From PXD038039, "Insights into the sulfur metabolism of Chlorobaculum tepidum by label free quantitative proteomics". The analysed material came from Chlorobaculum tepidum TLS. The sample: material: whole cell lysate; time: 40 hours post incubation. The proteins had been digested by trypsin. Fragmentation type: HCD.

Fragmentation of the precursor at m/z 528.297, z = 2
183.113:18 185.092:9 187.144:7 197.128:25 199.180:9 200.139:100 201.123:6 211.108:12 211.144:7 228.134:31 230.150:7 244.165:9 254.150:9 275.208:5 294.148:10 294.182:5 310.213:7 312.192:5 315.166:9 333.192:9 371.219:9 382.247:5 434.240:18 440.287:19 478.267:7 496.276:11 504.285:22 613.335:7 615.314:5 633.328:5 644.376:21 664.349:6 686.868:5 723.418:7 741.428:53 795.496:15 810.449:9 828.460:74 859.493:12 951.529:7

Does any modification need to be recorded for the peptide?
No reportable modification.

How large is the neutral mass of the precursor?
1054.579 Da, from (m/z − 1.00728) × 2.

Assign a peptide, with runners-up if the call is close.
1. NISPPLTWK: 0.99

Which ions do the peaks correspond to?
200.139 → a2
828.460 → y7
741.428 → y6
228.134 → b2
644.376 → y5
434.240 → y3
183.113 → int(IS-18)
211.108 → b2-17
371.219 → y6^2
315.166 → b3
810.449 → y7-18
185.092 → int(SP)
333.192 → y2
211.144 → int(PL)
201.123 → int(IS)
312.192 → int(PLT)
294.182 → int(PLT-18)

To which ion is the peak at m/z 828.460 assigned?
The peak at m/z 828.460 comes from y7, that is, the last 7 residues (SPPLTWK), charge 1+.